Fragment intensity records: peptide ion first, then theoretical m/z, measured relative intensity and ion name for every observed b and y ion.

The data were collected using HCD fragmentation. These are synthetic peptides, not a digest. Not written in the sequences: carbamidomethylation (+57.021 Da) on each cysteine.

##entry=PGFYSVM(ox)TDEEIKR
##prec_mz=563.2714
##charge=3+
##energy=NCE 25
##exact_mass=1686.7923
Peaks
mz=155.081 int=360 b2
mz=175.119 int=110 y1
mz=208.653 int=30 y3++
mz=273.174 int=20 y4++
mz=302.150 int=280 b3
mz=303.214 int=70 y2
mz=337.695 int=150 y5++
mz=395.209 int=50 y6++
mz=416.298 int=100 y3
mz=445.733 int=130 y7++
mz=465.213 int=140 b4
mz=519.250 int=340 y8++
mz=545.341 int=150 y4
mz=552.245 int=170 b5
mz=568.784 int=170 y9++
mz=612.300 int=470 y10++
mz=651.314 int=220 b6
mz=674.383 int=210 y5
mz=693.832 int=589 y11++
mz=767.366 int=549 y12++
mz=789.410 int=210 y6
mz=795.877 int=999 y13++
mz=798.349 int=60 b7
mz=890.458 int=390 y7
mz=899.397 int=10 b8
mz=1014.424 int=70 b9
mz=1037.493 int=140 y8
mz=1136.562 int=30 y9
mz=1223.594 int=40 y10
mz=1272.509 int=30 b11

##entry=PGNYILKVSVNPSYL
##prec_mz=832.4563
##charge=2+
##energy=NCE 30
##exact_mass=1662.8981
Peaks
mz=132.102 int=100 y1
mz=155.081 int=190 b2
mz=269.124 int=519 b3
mz=295.165 int=679 y2
mz=382.197 int=110 y3
mz=432.188 int=629 b4
mz=479.250 int=999 y4
mz=545.272 int=539 b5
mz=641.861 int=110 b12++
mz=658.356 int=470 b6
mz=685.377 int=140 b13++
mz=766.909 int=80 b14++
mz=786.451 int=210 b7
mz=885.519 int=300 b8
mz=972.551 int=130 b9
mz=1006.557 int=130 y9
mz=1071.620 int=120 b10
mz=1119.641 int=150 y10
mz=1185.663 int=509 b11
mz=1232.725 int=60 y11
mz=1369.747 int=70 b13
mz=1395.788 int=40 y12

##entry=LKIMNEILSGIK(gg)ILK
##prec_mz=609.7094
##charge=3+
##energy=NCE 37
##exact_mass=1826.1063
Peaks
mz=147.113 int=190 y1
mz=242.186 int=200 b2
mz=260.197 int=150 y2
mz=355.270 int=90 b3
mz=364.755 int=30 y5++
mz=365.202 int=50 b6++
mz=373.281 int=160 y3
mz=436.782 int=30 y7++
mz=486.311 int=30 b4
mz=600.354 int=60 b5
mz=615.419 int=380 y4
mz=728.503 int=100 y5
mz=729.396 int=629 b6
mz=784.466 int=30 b13++
mz=785.524 int=380 y6
mz=842.480 int=310 b7
mz=872.556 int=999 y7
mz=955.565 int=50 b8
mz=985.640 int=519 y8
mz=1098.724 int=50 y9
mz=1099.618 int=40 b10
mz=1341.810 int=20 y11

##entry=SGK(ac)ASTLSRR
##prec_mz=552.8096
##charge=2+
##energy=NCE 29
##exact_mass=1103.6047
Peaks
mz=175.119 int=659 y1
mz=315.166 int=999 b3
mz=360.212 int=90 y6++
mz=386.203 int=310 b4
mz=395.730 int=40 y7++
mz=418.252 int=40 y3
mz=473.235 int=30 b5
mz=480.783 int=200 y8++
mz=509.294 int=150 y9++
mz=632.384 int=40 y5
mz=719.416 int=200 y6
mz=790.453 int=180 y7
mz=930.500 int=370 b9

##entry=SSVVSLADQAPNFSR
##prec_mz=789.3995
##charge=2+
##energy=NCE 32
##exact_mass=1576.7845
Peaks
mz=175.071 int=80 b2
mz=175.119 int=80 y1
mz=262.151 int=140 y2
mz=274.140 int=579 b3
mz=373.208 int=160 b4
mz=409.219 int=50 y3
mz=410.209 int=20 y7++
mz=460.240 int=80 b5
mz=523.262 int=40 y4
mz=573.324 int=40 b6
mz=603.299 int=110 y11++
mz=620.315 int=999 y5
mz=644.361 int=30 b7
mz=691.352 int=440 y6
mz=759.388 int=10 b8
mz=819.411 int=519 y7
mz=934.438 int=649 y8
mz=958.484 int=30 b10
mz=1005.475 int=969 y9
mz=1118.559 int=330 y10
mz=1205.591 int=839 y11
mz=1304.659 int=190 y12

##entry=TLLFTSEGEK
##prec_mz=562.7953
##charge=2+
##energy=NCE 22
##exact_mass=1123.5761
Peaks
mz=147.113 int=20 y1
mz=215.139 int=999 b2
mz=328.223 int=330 b3
mz=333.177 int=30 y3
mz=455.729 int=200 y8++
mz=462.219 int=20 y4
mz=475.292 int=60 b4
mz=512.271 int=30 y9++
mz=549.251 int=80 y5
mz=576.339 int=10 b5
mz=650.299 int=260 y6
mz=797.368 int=539 y7
mz=910.452 int=849 y8
mz=1023.536 int=10 y9

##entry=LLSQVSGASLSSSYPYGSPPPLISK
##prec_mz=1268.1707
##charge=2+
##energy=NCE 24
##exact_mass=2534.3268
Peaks
mz=227.175 int=20 b2
mz=234.145 int=130 y2
mz=347.229 int=50 y3
mz=442.266 int=60 b4
mz=541.334 int=120 b5
mz=557.366 int=50 y5
mz=628.366 int=50 b6
mz=654.419 int=120 y6
mz=685.388 int=20 b7
mz=751.471 int=999 y7
mz=756.425 int=140 b8
mz=838.503 int=60 y8
mz=843.457 int=70 b9
mz=895.525 int=100 y9
mz=956.541 int=80 b10
mz=998.007 int=10 y20++
mz=1043.573 int=60 b11
mz=1058.588 int=10 y10
mz=1111.571 int=20 y22++
mz=1130.605 int=20 b12
mz=1155.087 int=30 y23++
mz=1155.641 int=519 y11
mz=1217.637 int=30 b13
mz=1318.704 int=120 y12
mz=1380.701 int=100 b14
mz=1405.736 int=80 y13
mz=1492.768 int=110 y14
mz=1579.800 int=180 y15
mz=1640.817 int=20 b16
mz=1692.884 int=50 y16
mz=1697.838 int=20 b17
mz=1779.916 int=100 y17
mz=1784.870 int=120 b18
mz=1850.953 int=20 y18
mz=1907.975 int=50 y19
mz=1995.007 int=70 y20

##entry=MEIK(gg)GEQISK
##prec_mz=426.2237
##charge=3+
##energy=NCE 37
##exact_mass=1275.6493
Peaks
mz=147.113 int=460 y1
mz=234.145 int=999 y2
mz=261.090 int=589 b2
mz=347.229 int=260 y3
mz=374.174 int=50 b3
mz=452.248 int=30 y7++
mz=475.287 int=160 y4
mz=604.330 int=90 y5
mz=616.312 int=10 b4
mz=661.352 int=689 y6
mz=903.489 int=80 y7

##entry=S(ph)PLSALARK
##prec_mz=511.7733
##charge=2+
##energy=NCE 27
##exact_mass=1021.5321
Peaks
mz=147.113 int=80 y1
mz=303.214 int=20 y2
mz=323.206 int=20 y6++
mz=374.251 int=90 y3
mz=378.142 int=160 b3
mz=379.748 int=120 y7++
mz=428.274 int=519 y8++
mz=465.174 int=20 b4
mz=487.335 int=130 y4
mz=558.372 int=160 y5
mz=645.404 int=999 y6
mz=758.488 int=110 y7
mz=855.541 int=20 y8
mz=876.434 int=70 b8

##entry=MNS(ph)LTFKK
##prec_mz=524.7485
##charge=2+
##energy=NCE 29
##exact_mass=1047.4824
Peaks
mz=147.113 int=999 y1
mz=246.091 int=919 b2
mz=275.208 int=480 y2
mz=413.089 int=210 b3
mz=422.276 int=440 y3
mz=459.228 int=300 y7++
mz=523.324 int=849 y4
mz=627.221 int=60 b5
mz=636.408 int=519 y5
mz=803.406 int=579 y6
mz=917.449 int=480 y7